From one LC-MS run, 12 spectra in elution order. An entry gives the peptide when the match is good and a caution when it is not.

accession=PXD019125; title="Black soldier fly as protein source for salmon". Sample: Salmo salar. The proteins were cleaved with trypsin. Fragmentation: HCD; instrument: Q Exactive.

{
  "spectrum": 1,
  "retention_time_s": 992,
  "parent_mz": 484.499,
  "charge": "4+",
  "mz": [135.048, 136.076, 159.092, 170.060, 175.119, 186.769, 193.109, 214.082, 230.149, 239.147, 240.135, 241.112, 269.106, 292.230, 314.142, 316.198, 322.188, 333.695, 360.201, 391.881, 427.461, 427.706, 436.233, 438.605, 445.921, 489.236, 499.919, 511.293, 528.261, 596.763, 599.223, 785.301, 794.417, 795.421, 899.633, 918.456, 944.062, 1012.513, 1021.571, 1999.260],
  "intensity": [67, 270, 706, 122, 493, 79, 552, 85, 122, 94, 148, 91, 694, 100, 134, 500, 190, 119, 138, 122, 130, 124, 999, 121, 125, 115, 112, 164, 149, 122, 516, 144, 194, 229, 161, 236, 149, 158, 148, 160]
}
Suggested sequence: unknown

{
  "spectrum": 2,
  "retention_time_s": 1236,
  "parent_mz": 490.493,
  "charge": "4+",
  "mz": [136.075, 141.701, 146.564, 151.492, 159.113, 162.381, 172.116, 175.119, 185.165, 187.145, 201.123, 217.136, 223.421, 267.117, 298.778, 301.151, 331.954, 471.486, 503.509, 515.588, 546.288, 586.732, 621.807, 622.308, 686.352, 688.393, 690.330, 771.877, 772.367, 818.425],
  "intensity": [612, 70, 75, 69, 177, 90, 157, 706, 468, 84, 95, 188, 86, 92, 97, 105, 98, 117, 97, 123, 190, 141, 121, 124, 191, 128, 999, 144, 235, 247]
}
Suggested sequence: not identified

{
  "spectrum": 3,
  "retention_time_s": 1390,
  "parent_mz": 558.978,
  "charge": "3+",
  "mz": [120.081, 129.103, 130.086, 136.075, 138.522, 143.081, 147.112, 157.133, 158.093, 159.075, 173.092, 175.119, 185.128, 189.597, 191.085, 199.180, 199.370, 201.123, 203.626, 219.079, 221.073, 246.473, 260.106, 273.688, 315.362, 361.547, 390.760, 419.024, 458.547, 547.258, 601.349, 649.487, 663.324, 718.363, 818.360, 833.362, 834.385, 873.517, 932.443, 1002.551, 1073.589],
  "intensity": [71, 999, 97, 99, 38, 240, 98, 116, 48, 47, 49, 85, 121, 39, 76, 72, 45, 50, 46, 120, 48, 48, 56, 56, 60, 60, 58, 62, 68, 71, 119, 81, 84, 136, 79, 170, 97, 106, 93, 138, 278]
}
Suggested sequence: AASMLKAEGSEIRLAK
ID confidence: 90%
Mods: none
Identified fragments:
| m/z | ion |
|---|---|
| 129.103 | y(1)-H2O |
| 130.086 | y(1)-NH3 |
| 143.081 | b(2) |
| 147.112 | y(1) |
| 201.123 | y(2)-NH3 |
| 601.349 | y(11)++ |
| 873.517 | y(8) |
| 1002.551 | y(9) |
| 1073.589 | y(10) |

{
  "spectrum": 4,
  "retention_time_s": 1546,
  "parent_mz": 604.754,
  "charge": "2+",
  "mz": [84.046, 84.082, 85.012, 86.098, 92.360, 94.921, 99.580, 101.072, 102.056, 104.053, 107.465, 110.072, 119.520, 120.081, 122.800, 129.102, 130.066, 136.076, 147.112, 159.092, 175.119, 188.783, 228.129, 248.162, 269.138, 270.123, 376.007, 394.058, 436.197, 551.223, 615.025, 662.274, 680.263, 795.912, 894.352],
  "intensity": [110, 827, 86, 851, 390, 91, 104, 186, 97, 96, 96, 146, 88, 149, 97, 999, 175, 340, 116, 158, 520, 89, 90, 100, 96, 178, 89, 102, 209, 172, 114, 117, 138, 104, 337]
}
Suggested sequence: QWDVEDTC(cam)R
ID confidence: 90%
Mods: carbamidomethylation on C8
Identified fragments:
| m/z | ion |
|---|---|
| 84.046 | imm E-H2O |
| 101.072 | a(1) |
| 102.056 | imm E |
| 159.092 | imm W |
| 175.119 | y(1) |
| 436.197 | y(3) |
| 551.223 | y(4) |
| 680.263 | y(5) |
| 894.352 | y(7) |

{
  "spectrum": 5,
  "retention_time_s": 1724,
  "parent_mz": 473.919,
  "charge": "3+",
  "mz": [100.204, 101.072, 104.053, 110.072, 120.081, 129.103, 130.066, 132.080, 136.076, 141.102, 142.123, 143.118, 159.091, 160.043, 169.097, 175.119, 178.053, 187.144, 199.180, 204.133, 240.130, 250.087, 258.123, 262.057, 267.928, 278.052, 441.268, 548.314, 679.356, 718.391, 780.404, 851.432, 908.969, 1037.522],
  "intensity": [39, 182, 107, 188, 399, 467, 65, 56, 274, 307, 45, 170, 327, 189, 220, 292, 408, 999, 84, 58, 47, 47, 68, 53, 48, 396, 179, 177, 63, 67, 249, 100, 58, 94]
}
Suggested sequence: TIPAWATMSASKR
ID confidence: 95%
Mods: none
Identified fragments:
| m/z | ion |
|---|---|
| 104.053 | imm M |
| 159.091 | imm W |
| 175.119 | y(1) |
| 187.144 | a(2) |
| 548.314 | y(5) |
| 679.356 | y(6) |
| 780.404 | y(7) |
| 1037.522 | y(9) |

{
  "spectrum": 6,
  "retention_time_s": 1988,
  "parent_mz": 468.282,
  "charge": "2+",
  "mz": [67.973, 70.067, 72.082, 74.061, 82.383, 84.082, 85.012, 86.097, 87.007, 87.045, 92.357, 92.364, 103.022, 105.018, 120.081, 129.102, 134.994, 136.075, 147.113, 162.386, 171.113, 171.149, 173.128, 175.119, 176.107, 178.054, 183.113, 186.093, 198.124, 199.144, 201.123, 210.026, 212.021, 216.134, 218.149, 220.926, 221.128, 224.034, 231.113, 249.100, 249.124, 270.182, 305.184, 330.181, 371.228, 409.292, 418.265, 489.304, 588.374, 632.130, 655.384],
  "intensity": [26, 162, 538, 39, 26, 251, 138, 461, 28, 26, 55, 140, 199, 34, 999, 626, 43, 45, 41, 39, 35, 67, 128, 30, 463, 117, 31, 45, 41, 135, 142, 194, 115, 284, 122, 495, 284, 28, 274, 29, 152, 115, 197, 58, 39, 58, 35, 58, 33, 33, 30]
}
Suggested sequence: FTVVALSKA
ID confidence: 95%
Mods: none
Identified fragments:
| m/z | ion |
|---|---|
| 72.082 | imm V |
| 74.061 | imm T |
| 84.082 | imm K-NH3 |
| 86.097 | imm L/I |
| 120.081 | imm F |
| 171.113 | internal VA |
| 171.149 | internal VV-CO |
| 198.124 | internal SK-H2O |
| 199.144 | internal VV |
| 201.123 | y(2)-NH3 |
| 216.134 | internal SK |
| 218.149 | y(2) |
| 221.128 | a(2) |
| 231.113 | b(2)-H2O |
| 249.124 | b(2) |
| 270.182 | internal VVA |
| 305.184 | y(3) |
| 330.181 | b(3)-H2O |
| 371.228 | internal TVVA |
| 418.265 | y(4) |
| 489.304 | y(5) |
| 588.374 | y(6) |

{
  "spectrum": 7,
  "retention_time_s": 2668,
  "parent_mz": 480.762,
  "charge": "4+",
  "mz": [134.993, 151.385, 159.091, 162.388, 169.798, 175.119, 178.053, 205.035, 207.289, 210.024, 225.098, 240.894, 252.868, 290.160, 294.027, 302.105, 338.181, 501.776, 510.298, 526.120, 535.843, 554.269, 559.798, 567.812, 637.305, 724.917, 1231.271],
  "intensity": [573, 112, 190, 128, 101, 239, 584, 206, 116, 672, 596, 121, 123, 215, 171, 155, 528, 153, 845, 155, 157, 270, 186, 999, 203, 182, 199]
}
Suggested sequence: HSLFSTIDWNKLFRR
ID confidence: 90%
Mods: none
Identified fragments:
| m/z | ion |
|---|---|
| 159.091 | imm W |
| 175.119 | y(1) |
| 225.098 | b(2) |
| 338.181 | b(3) |
| 510.298 | y(7)++ |
| 554.269 | b(5)-H2O |
| 567.812 | y(8)++ |

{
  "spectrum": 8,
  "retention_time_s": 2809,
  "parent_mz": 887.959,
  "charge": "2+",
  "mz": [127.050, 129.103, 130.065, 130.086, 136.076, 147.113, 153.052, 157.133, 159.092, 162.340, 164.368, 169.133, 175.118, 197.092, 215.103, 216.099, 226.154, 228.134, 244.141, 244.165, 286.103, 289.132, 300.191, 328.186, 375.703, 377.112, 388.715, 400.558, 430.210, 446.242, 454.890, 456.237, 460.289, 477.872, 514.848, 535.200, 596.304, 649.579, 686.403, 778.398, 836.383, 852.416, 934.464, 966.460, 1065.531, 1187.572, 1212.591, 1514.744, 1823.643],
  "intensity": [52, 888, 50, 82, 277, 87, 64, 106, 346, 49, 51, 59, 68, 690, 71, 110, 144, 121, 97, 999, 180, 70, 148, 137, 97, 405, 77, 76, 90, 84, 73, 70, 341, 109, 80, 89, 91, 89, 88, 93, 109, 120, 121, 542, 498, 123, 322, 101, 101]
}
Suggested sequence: (ac)-TAINTANINFKWDPK
ID confidence: 85%
Mods: acetylation on the N-terminus
Identified fragments:
| m/z | ion |
|---|---|
| 129.103 | y(1)-H2O |
| 130.086 | y(1)-NH3 |
| 147.113 | y(1) |
| 159.092 | imm W |
| 197.092 | b(2)-H2O |
| 215.103 | b(2) |
| 226.154 | y(2)-H2O |
| 244.165 | y(2) |
| 300.191 | a(3) |
| 328.186 | b(3) |
| 430.210 | internal KWD |
| 596.304 | b(6)-H2O |
Likely also present: TC(cam)DWFVNNYDIART [z=2] - b(3) 377.112, y(4) 460.289, y(7) 852.416, y(8) 966.460, y(9) 1065.531

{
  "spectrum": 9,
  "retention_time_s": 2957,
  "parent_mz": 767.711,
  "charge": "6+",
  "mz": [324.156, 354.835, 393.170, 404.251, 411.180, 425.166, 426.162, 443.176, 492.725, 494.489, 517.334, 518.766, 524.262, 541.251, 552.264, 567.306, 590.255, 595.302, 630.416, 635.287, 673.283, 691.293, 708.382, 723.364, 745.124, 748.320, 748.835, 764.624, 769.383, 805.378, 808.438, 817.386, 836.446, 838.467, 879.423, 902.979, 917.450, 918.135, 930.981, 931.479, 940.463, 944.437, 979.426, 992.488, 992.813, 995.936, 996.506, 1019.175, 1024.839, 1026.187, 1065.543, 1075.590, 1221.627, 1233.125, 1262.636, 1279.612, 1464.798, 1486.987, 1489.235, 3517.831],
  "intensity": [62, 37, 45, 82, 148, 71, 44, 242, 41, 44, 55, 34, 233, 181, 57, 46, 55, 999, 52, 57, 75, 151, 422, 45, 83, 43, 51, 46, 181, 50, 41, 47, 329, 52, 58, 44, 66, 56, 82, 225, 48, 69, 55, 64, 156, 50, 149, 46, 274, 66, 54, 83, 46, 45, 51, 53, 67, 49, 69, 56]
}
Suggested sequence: none found

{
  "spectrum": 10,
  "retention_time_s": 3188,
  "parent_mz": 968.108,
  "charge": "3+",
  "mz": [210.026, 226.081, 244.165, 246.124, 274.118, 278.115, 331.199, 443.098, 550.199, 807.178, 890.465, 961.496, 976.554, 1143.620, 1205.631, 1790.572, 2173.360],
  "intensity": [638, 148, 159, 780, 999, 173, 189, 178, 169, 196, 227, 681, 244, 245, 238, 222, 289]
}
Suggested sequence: SWYNSLQDQMESEVNDFQLEKSPK
ID confidence: 60%
Identified fragments:
| m/z | ion |
|---|---|
| 244.165 | y(2) |
| 246.124 | a(2) |
| 274.118 | b(2) |
| 278.115 | internal YN |
| 331.199 | y(3) |
| 976.554 | y(8) |
| 1205.631 | y(10) |

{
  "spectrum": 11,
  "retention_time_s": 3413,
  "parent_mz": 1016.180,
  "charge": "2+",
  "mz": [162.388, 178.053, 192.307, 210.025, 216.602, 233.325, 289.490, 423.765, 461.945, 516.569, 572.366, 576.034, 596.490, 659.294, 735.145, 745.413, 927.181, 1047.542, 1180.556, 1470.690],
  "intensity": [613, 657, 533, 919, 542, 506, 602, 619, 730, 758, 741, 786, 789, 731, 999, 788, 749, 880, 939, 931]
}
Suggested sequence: unidentified

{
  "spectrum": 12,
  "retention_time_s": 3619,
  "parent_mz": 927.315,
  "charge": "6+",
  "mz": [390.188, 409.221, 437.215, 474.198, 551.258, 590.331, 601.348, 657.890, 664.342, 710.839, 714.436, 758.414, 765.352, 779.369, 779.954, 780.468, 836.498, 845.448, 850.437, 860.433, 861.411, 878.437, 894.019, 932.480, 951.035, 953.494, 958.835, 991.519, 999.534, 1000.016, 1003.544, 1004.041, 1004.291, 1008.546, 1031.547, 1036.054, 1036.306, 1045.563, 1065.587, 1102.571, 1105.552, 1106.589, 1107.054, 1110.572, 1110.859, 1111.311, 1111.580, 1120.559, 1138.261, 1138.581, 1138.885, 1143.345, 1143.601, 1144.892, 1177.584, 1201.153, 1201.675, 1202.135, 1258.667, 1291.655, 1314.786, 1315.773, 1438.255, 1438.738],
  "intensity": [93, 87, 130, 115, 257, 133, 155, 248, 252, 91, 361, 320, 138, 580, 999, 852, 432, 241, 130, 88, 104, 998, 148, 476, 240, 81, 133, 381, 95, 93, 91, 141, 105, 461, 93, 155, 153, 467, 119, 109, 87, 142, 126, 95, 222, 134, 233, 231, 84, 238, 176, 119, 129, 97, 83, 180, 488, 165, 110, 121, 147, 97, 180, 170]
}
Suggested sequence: not identified